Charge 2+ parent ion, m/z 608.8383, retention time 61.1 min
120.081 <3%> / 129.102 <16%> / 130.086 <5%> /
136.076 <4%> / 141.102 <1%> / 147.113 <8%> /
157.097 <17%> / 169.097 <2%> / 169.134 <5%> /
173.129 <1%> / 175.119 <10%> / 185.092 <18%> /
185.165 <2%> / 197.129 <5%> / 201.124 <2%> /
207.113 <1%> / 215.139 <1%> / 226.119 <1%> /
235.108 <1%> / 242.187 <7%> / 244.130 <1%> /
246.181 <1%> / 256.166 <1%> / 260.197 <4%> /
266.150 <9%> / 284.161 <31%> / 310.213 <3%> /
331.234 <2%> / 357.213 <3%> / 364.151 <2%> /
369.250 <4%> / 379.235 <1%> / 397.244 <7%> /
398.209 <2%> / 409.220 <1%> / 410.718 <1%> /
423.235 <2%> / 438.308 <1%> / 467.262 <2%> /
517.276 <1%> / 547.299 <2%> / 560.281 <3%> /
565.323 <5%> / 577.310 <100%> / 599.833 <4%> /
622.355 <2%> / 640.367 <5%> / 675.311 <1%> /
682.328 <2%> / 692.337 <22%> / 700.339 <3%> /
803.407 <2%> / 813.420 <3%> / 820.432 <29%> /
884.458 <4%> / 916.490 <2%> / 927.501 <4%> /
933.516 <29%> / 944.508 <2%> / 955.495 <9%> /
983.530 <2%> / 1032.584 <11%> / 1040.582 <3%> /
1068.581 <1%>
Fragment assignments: 120.08 = imm(F); 141.10 = internal-PA-28; 157.10 = a2; 169.10 = internal-PA; 169.13 = internal-PV-28; 175.12 = y1; 185.09 = b2; 197.13 = internal-PV; 207.11 = internal-SF-28; 235.11 = internal-SF; 242.19 = internal-LK; 244.13 = internal-KD; 256.17 = a3; 266.15 = b3-18; 284.16 = b3; 310.21 = internal-PVL; 357.21 = internal-LKD; 369.25 = a4; 379.24 = b4-18; 397.24 = b4; 409.22 = y3; 410.72 = y7^2+; 438.31 = internal-PVLK; 467.26 = y8^2+; 560.28 = y5-17; 565.32 = y10^2+; 577.31 = y5; 599.83 = precursor-18^2+; 622.36 = b6-18; 640.37 = b6; 675.31 = y6-17; 692.34 = y6; 803.41 = y7-17; 820.43 = y7; 916.49 = y8-17; 933.52 = y8; 1032.58 = y9
Peptide: SPVLKDPASFR (confident)
Modified residues: none
Theoretical neutral mass: 1215.6612 Da
Bonds covered: 8 of 10
Source protein: Adenine phosphoribosyltransferase (APRT, P07741)
Order not shown by the fragments: P7-A8, S9-F10

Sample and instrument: organism=Homo sapiens. Sample conditions: clinical group: histologically normal; time: fetal; material: heart; extract: basic reversed-phase peptide fractionation; method: basic reversed-phase fractionation, LTQ Orbitrap Elite; fraction: 03. Fragmentation mode: HCD.